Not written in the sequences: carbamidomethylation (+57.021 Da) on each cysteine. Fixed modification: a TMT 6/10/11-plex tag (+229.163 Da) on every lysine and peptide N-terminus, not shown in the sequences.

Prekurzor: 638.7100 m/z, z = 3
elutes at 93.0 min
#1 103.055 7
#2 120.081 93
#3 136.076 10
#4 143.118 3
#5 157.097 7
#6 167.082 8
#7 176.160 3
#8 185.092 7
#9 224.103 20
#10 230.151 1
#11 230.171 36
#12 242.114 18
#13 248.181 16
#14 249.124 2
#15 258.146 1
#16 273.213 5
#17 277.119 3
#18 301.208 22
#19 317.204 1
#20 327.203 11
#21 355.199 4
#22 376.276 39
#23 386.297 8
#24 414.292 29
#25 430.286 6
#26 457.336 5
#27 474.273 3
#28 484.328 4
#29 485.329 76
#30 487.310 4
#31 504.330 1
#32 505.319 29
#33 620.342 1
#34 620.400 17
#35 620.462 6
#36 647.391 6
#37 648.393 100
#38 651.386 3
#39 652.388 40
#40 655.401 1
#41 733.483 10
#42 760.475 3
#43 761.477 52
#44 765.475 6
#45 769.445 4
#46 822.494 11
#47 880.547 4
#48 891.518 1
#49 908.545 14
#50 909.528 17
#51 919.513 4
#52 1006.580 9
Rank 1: AIAYLFPSGLFEK, 99%
Precursor error: +0.7 ppm
Intensity explained: 89%
Cleavages seen: 12 of 12
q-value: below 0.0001
Source protein: Small ribosomal subunit protein uS9m (Mrps9, Q9D7N3)
Order not shown by the fragments: none
Peaks accounted for:
immonium F	120.081
immonium Y	136.076
int. PS-28	157.097
int. PS-18	167.082
int. PS	185.092
int. PSG-18	224.103
intact tag	230.171
int. PSG	242.114
int. FE-28	249.124
int. SGL	258.146
a(1)	273.213
int. FE	277.119
b(1)	301.208
int. PSGL	355.199
y(1)	376.276
a(2)	386.297
b(2)	414.292
a(3)	457.336
b(3)	485.329
y(2)-18	487.310
y(2)	505.319
a(4)	620.400
b(4)	648.393
y(3)	652.388
a(5)	733.483
b(5)	761.477
y(4)	765.475
y(5)	822.494
a(6)	880.547
y(6)-18	891.518
b(6)	908.545
y(6)	909.528
y(7)	1006.580

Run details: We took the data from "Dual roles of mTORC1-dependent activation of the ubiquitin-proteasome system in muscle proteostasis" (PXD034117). The sample comes from Mus musculus. Experimental condition: material: skeletal muscle. Enzymatic digestion was performed using trypsin. Acquisition instrument: Q Exactive HF.